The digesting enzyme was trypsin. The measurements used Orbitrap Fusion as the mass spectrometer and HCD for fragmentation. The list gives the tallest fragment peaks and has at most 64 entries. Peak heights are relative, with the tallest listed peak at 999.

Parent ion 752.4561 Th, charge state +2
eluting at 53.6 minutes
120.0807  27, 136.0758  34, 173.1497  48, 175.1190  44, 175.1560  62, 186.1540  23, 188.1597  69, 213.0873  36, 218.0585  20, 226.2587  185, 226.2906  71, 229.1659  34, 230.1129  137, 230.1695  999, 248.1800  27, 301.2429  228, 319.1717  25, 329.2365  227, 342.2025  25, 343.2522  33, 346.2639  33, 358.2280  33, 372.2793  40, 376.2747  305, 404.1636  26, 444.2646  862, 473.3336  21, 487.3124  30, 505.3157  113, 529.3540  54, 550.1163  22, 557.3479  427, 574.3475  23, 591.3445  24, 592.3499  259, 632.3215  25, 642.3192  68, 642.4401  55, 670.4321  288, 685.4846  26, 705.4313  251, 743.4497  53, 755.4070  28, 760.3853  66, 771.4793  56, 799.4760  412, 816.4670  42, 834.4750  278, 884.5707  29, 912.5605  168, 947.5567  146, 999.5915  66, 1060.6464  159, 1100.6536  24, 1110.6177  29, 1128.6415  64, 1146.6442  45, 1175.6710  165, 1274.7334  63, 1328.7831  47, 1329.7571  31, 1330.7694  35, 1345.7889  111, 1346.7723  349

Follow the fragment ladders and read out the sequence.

A neutral mass of 1502.898 Da follows from the precursor at m/z 752.4561 with charge 2+.

y series, read from the C-terminus, starting from water plus a proton (19.018):
y1 376.2747: +357.2569 = K(+229.16)
y2 505.3157: +129.0410 = E
y3 592.3499: +87.0342 = S
y4 705.4313: +113.0814 = L/I
y5 834.4750: +129.0437 = E
y6 947.5567: +113.0817 = L/I
y7 1060.6464: +113.0897 = L/I
y8 1175.6710: +115.0246 = D
MH+ minus the last y ion: 328.23 = V with the terminal +229.16

b series, N-terminal residue first, counted from a proton (1.007):
b1 329.2365: +328.2292 = V with the terminal +229.16
b2 444.2646: +115.0281 = D
b3 557.3479: +113.0833 = L/I
b4 670.4321: +113.0842 = L/I
b5 799.4760: +129.0439 = E
b6 912.5605: +113.0845 = L/I
b7 999.5915: +87.0310 = S
b8 1128.6415: +129.0500 = E
How far from the last b ion to MH+ minus water? 357.25 = K(+229.16)

Record: peptide (tmt)-VDLIELSEK(tmt), matched; mass 1502.896 Da, calculated. Caveat: nothing in these steps tells L from I.

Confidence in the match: very strong, 99%
Assigned peaks: 376.2747 is y1+, 505.3157 is y2+, 592.3499 is y3+, 705.4313 is y4+, 834.4750 is y5+, 947.5567 is y6+, 1060.6464 is y7+, 1175.6710 is y8+, 329.2365 is b1+, 444.2646 is b2+, 557.3479 is b3+, 670.4321 is b4+, 799.4760 is b5+, 912.5605 is b6+, 999.5915 is b7+, 1128.6415 is b8+, 487.3124 is y2-H2O+, 816.4670 is y5-H2O+, 1110.6177 is b8-H2O+, 301.2429 is a1+, 529.3540 is a3+, 642.4401 is a4+, 771.4793 is a5+, 743.4497 is prec-H2O++, 342.2025 is internal DLI, 230.1695 is tag ion